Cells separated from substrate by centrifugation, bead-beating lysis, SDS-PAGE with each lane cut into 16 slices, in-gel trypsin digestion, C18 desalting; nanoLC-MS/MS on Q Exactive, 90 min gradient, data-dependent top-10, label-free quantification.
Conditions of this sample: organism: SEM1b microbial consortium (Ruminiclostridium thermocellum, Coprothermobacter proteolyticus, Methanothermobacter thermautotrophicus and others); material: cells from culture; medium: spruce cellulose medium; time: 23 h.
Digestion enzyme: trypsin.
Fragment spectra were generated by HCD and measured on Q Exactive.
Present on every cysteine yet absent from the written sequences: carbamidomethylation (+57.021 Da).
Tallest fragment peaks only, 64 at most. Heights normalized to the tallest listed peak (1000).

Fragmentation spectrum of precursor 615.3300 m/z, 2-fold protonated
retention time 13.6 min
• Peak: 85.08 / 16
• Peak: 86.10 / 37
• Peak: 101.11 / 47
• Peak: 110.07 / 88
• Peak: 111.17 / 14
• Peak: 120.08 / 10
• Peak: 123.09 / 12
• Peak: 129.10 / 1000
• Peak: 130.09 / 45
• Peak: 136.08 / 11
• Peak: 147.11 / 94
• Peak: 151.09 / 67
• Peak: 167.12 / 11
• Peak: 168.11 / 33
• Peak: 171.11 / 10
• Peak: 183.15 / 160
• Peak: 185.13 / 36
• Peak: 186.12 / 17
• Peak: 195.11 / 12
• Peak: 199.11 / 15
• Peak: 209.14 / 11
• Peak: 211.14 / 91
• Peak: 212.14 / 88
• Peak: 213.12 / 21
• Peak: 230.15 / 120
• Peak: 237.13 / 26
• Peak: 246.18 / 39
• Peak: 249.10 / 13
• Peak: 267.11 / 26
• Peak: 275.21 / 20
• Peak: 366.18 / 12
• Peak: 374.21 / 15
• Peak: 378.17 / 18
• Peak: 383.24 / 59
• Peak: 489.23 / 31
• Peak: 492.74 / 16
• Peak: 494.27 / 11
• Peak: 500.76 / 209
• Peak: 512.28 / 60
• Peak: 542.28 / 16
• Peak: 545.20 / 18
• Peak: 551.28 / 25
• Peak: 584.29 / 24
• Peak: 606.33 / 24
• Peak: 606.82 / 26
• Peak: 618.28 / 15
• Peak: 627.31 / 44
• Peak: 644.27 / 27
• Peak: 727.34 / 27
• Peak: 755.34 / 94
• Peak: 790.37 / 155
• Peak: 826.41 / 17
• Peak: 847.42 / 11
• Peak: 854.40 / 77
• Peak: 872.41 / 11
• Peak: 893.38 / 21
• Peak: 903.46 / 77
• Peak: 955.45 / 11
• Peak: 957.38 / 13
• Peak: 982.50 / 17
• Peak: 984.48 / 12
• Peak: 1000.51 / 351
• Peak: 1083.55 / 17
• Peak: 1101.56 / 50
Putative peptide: KTPLYDEHVK
Conf.: firm, 99%
Mass error: +0.2 ppm
Intensity explained: 87%
Taxon: Tepidimicrobium xylanilyticum
Residues whose order the peaks leave open: none
Assignments: {"147.11": "y1", "246.18": "y2", "383.24": "y3", "512.28": "y4", "627.31": "y5", "790.37": "y6", "903.46": "y7", "1000.51": "y8", "500.76": "y8 2+", "1101.56": "y9", "551.28": "y9 2+", "230.15": "b2", "847.42": "b7", "984.48": "b8", "492.74": "b8 2+", "1083.55": "b9", "542.28": "b9 2+", "129.10": "y1-H2O", "130.09": "y1-NH3", "494.27": "y4-H2O", "982.50": "y8-H2O", "212.14": "b2-H2O", "213.12": "b2-NH3", "101.11": "a1", "606.33": "precursor-H2O 2+", "171.11": "internal TP-CO", "183.15": "internal PL-CO", "199.11": "internal TP", "209.14": "internal HV-CO", "211.14": "internal PL", "237.13": "internal HV", "249.10": "internal EH-H2O", "267.11": "internal EH", "366.18": "internal EHV", "374.21": "internal PLY", "489.23": "internal PLYD", "545.20": "internal YDEH", "618.28": "internal PLYDE", "755.34": "internal PLYDEH", "86.10": "immonium L/I", "110.07": "immonium H", "136.08": "immonium Y", "606.82": "precursor-H2O 2+ 13C"}